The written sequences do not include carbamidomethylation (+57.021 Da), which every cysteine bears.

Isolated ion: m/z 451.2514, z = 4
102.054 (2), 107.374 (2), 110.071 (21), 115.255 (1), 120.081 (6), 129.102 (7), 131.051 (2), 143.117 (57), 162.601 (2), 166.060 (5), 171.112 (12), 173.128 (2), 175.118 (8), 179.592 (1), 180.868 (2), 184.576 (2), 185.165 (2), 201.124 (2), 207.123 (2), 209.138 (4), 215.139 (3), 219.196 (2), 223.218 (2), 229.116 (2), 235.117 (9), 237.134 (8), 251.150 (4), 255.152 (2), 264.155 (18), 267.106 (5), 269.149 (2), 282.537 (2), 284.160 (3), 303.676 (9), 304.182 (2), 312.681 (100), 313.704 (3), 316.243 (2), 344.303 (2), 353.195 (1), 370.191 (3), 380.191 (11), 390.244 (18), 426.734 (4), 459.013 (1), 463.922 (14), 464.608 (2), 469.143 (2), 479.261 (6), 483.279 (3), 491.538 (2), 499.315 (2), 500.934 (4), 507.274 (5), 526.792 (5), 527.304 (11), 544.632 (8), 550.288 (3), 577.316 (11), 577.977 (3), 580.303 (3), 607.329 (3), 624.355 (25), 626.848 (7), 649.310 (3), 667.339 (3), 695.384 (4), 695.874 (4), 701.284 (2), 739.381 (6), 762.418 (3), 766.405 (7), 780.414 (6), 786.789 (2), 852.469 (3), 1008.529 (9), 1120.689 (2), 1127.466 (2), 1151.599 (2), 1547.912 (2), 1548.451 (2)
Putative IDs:
#1 AVLEHVTSLLDPHSKR	confident
Formula: C79H132N24O24
Monoisotopic mass: 1800.9846 Da
Intensity explained: 75%
Bonds covered: 12 of 15
Ions assigned: 312.681: y5 2+; 143.117: a2; 624.355: y5; 110.071: imm. H; 264.155: y4 2+; 390.244: y3; 463.922: y12 3+; 171.112: b2; 380.191: LEH internal; 577.316: y10 2+; 527.304: y4; 303.676: y5-H2O 2+; 235.117: PH internal; 175.118: y1; 237.134: HV internal; 544.632: y14 3+; 626.848: y11 2+; 479.261: VLEH internal; 739.381: y6; 267.106: EH internal; 526.792: y9 2+; 695.384: y12 2+; 209.138: HV-CO internal; 426.734: y7 2+; 483.279: y8 2+; 852.469: y7; 370.191: y6 2+; 607.329: y5-NH3; 207.123: PH-CO internal; 173.128: VT-CO internal; 201.124: VT internal; 102.054: imm. E; 229.116: LD internal; 255.152: y4-H2O 2+

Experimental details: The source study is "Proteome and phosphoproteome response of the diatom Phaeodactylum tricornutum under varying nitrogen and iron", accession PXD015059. The peptides come from proteins digested with trypsin. MS instrument: LTQ Orbitrap Velos.